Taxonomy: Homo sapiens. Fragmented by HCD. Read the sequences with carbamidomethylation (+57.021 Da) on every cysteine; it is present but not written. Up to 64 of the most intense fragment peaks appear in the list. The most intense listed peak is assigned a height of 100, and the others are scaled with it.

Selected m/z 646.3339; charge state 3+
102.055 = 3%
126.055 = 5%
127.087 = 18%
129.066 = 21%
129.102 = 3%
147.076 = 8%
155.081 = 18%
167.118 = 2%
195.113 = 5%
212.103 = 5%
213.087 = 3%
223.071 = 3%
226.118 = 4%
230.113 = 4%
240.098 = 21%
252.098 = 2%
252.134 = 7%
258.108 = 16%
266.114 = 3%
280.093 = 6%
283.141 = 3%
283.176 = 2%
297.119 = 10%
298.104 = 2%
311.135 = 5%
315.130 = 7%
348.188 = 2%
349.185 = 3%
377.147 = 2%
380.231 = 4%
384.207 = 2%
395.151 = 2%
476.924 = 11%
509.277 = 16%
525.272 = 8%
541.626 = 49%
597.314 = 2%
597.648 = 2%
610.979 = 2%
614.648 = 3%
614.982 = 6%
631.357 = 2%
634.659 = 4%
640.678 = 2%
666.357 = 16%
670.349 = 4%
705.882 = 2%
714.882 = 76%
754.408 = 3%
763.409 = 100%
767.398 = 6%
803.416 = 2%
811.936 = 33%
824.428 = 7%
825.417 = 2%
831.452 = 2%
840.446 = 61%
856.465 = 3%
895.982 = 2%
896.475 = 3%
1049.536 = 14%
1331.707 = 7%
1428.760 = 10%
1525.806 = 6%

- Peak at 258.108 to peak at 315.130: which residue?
  Delta = 57.022; match: glycine (G) (residue mass 57.021).

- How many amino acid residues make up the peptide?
  Residue count: 20.

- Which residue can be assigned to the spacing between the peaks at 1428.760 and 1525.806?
  Peak-to-peak difference 97.046; matches proline (P), residue mass 97.053.

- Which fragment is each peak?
  m/z 348.188: y4
m/z 670.349: y7 +PPQ
m/z 767.398: y8 +P
m/z 384.207: y8^2
m/z 824.428: y9 +G
m/z 1049.536: y11 +PQ
m/z 525.272: y11^2
m/z 1331.707: y14 +PGK
m/z 666.357: y14^2
m/z 1428.760: y15 +P
m/z 714.882: y15^2
m/z 1525.806: y16 +P
m/z 763.409: y16^2
m/z 811.936: y17^2 +P
m/z 541.626: y17^3
m/z 840.446: y18^2 +G
m/z 258.108: b2 +[Acetyl]-SQ
m/z 315.130: b3 +G
m/z 129.102: y1-18
m/z 705.882: y15-18^2
m/z 754.408: y16-18^2
m/z 803.416: y17-17^2
m/z 240.098: b2-18
m/z 297.119: b3-18
m/z 298.104: b3-17
m/z 102.055: a1
m/z 230.113: a2
m/z 127.087: internal-GP-28
m/z 155.081: internal-GP
m/z 167.118: internal-PP-28
m/z 195.113: internal-PP
m/z 226.118: internal-PQ
m/z 252.134: internal-GPP
m/z 283.141: internal-QGP
m/z 283.176: internal-PGK
m/z 349.185: internal-GPPP
m/z 380.231: internal-PPGK

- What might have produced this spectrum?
  [Acetyl]-SQGPPPPGKPQGPPPQGGSK (prob. 0.99)